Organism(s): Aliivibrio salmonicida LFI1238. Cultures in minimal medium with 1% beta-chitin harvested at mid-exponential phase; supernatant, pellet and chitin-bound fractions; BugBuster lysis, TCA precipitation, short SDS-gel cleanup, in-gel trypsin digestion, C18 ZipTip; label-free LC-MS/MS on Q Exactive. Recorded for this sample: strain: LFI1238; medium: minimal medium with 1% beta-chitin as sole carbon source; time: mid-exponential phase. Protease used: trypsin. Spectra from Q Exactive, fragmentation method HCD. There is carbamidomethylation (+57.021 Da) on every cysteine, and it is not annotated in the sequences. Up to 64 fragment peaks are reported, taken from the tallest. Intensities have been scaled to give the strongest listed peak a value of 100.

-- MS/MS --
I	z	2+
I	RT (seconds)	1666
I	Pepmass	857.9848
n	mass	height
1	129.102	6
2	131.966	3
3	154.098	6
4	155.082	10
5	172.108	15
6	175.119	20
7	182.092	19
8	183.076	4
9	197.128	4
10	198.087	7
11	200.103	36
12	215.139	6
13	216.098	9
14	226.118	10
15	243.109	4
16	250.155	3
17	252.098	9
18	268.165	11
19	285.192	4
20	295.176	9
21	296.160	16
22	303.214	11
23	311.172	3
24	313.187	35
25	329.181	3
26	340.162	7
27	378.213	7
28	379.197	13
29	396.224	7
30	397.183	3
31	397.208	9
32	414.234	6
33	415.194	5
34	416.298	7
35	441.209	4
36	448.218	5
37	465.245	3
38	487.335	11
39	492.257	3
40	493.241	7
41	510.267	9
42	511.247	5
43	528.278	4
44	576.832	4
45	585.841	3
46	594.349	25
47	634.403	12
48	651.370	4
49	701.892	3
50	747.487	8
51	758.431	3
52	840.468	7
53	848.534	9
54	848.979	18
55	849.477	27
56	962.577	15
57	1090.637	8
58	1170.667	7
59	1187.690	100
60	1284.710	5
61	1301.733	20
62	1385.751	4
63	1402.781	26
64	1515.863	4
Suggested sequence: QAITNPQNTLFAIKR
Match confidence: secure
Modified residues: none | Molecular formula: C76H127N23O22 | Calculated mass: 1713.9526 Da | Bonds covered: 13 of 14 | Protein match: Chaperone protein DnaK (dnaK, B6EKA1) | Location: 56-70 | Organism: Aliivibrio salmonicida
Interpreted peaks: 172.108 -> a2; 175.119 -> y1; 182.092 -> b2-H2O; 183.076 -> b2-NH3; 197.128 -> internal IT-H2O; 198.087 -> internal TN-H2O; 200.103 -> b2; 215.139 -> internal IT; 216.098 -> internal TN; 226.118 -> internal PQ; 243.109 -> internal QN; 285.192 -> a3; 295.176 -> b3-H2O; 296.160 -> b3-NH3; 303.214 -> y2; 311.172 -> internal ITN-H2O; 313.187 -> b3; 329.181 -> internal ITN; 340.162 -> internal NPQ; 396.224 -> b4-H2O; 397.208 -> b4-NH3; 414.234 -> b4; 416.298 -> y3; 441.209 -> internal TNPQ; 487.335 -> y4; 510.267 -> b5-H2O; 511.247 -> b5-NH3; 528.278 -> b5; 585.841 -> y10-NH3^2; 594.349 -> y10^2; 634.403 -> y5; 651.370 -> y11^2; 701.892 -> y12^2; 747.487 -> y6; 758.431 -> y13^2; 848.534 -> y7; 848.979 -> prec-H2O^2; 849.477 -> prec-NH3^2; 962.577 -> y8; 1090.637 -> y9; 1170.667 -> y10-NH3; 1187.690 -> y10; 1284.710 -> y11-NH3; 1301.733 -> y11; 1385.751 -> y12-NH3; 1402.781 -> y12; 1515.863 -> y13